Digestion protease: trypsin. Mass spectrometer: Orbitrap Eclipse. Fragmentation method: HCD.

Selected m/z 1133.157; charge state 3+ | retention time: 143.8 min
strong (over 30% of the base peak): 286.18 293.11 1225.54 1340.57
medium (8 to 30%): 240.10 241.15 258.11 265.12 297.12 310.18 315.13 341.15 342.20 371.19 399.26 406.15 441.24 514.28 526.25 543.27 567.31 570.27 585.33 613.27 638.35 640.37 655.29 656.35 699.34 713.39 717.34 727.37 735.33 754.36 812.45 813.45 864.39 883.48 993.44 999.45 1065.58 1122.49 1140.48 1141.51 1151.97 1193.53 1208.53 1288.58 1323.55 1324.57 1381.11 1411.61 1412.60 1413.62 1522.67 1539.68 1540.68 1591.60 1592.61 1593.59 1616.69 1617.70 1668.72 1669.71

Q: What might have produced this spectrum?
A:
1. EYMPTLEEFFEEAIEQADPENMVESEYK | 99%

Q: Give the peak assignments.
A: int EQ-H2O (240.10), int EQ (258.11), a2 (265.12), b2 (293.11), y2 (310.18), int QAD (315.13), int PEN (341.15), int IEQ (371.19), int PTLE (441.24), y4 (526.25), int PTLEE (570.27), y10++ (613.27), y5 (655.29), b6-H2O (717.34), b6 (735.33), y6 (754.36), b7 (864.39), b8 (993.44), y8 (999.45), b9-H2O (1122.49), b9 (1140.48), y10-NH3 (1208.53), y10 (1225.54), y11-NH3 (1323.55), y11 (1340.57), y12 (1411.61), y12 13C (1412.60), y13 (1539.68), y13 13C (1540.68), b13 (1616.69), b13 13C (1617.70), y14 (1668.72), y14 13C (1669.71)

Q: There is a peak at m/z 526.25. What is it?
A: m/z 526.25 is due to y4, that is, the last 4 residues (SEYK), charge 1+.

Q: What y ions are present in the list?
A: y2, y4, y5, y6, y8, y10, y11, y12, y13 and y14.

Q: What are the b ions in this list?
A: b2, b6, b7, b8, b9 and b13.

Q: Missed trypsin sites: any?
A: The peptide contains none.